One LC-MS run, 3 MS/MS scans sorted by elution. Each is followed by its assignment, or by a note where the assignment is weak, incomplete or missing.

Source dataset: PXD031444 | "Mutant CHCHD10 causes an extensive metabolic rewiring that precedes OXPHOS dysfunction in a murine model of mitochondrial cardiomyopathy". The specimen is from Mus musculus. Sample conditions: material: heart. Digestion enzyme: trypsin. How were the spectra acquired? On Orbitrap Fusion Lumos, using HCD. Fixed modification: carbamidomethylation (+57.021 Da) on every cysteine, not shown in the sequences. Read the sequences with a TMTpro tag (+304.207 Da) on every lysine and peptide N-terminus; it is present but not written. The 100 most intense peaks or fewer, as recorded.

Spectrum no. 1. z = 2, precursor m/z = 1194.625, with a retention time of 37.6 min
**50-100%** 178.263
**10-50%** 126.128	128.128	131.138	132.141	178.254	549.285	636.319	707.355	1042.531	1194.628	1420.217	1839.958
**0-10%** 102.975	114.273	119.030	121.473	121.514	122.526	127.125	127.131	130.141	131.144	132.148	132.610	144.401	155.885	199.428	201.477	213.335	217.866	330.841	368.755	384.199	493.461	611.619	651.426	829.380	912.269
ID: EDSAPVTTVAAAGQVQQQQR [tentative]
Peak labels: y(9) = 1042.531, y(18) = 1839.958, b(2) = 549.285, b(3) = 636.319, b(4) = 707.355, precursor^2+ = 1194.628, tag reporter = 126.128, tag reporter = 127.125, tag reporter = 127.131, tag reporter = 128.128, tag reporter = 130.141, tag reporter = 131.138, tag reporter = 131.144, tag reporter = 132.141, tag reporter = 132.148

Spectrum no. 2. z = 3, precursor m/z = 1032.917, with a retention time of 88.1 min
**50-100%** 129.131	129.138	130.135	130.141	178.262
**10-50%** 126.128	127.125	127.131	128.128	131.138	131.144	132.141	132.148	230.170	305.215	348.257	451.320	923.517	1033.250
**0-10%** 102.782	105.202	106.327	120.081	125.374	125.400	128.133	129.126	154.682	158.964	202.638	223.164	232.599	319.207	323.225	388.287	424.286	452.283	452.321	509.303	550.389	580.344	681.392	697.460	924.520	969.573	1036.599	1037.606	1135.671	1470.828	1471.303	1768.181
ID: FGATLEIVTDKSQEGSQFVK [firm]
Monoisotopic mass: 3095.7325 Da
Intensity explained: 79%
Peak labels: y(1) = 451.320, y(2) = 550.389, y(3) = 697.460, y(6) = 969.573, b(1) = 452.283, b(2) = 509.303, b(3) = 580.344, b(4) = 681.392, b(6) = 923.517, b(7) = 1036.599, b(8) = 1135.671, a(1) = 424.286, immonium F = 120.081, intact tag = 305.215, tag reporter = 126.128, tag reporter = 127.125, tag reporter = 127.131, tag reporter = 128.128, tag reporter = 128.133, tag reporter = 129.126, tag reporter = 129.131, tag reporter = 129.138, tag reporter = 130.135, tag reporter = 130.141, tag reporter = 131.138, tag reporter = 131.144, tag reporter = 132.141, tag reporter = 132.148, y(1) M+1 = 452.321, b(6) M+1 = 924.520, b(7) M+1 = 1037.606

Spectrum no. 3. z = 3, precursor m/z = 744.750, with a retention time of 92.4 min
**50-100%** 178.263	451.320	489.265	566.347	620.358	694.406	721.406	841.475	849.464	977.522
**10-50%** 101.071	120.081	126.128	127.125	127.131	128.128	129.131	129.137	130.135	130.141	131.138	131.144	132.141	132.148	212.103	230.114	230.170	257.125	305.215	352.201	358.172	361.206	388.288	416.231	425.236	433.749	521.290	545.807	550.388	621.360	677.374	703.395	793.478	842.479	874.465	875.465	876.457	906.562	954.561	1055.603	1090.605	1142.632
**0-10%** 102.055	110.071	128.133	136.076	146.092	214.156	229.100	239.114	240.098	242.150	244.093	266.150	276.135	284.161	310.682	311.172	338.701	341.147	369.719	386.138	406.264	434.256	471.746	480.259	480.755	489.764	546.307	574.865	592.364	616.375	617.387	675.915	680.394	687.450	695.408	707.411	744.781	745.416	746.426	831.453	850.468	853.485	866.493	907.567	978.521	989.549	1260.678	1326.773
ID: TDVTQQLSTLFQDK [firm]
Monoisotopic mass: 2231.2295 Da
Intensity explained: 68%
Peak labels: y(1) = 451.320, y(2) = 566.347, y(3) = 694.406, y(4) = 841.475, y(5) = 954.561, y(6) = 1055.603, y(7) = 1142.632, b(1) = 406.264, b(2) = 521.290, b(3) = 620.358, b(4) = 721.406, b(5) = 849.464, b(6) = 977.522, b(7) = 1090.605, y(3)-17 = 677.374, y(3)-18^2+ = 338.701, b(4)-18 = 703.395, b(5)-18 = 831.453, b(9)-18 = 1260.678, a(3) = 592.364, TQ-18 internal = 212.103, QL-28 internal = 214.156, TQ internal = 230.114, QL internal = 242.150, QD internal = 244.093, QQ internal = 257.125, FQ internal = 276.135, TQQ internal = 358.172, immonium Q = 101.071, immonium F = 120.081, intact tag = 305.215, tag reporter = 126.128, tag reporter = 127.125, tag reporter = 127.131, tag reporter = 128.128, tag reporter = 128.133, tag reporter = 129.131, tag reporter = 129.137, tag reporter = 130.135, tag reporter = 130.141, tag reporter = 131.138, tag reporter = 131.144, tag reporter = 132.141, tag reporter = 132.148, b(3) M+1 = 621.360, y(3) M+1 = 695.408, y(4) M+1 = 842.479, b(5) M+1 = 850.468, b(6) M+1 = 978.521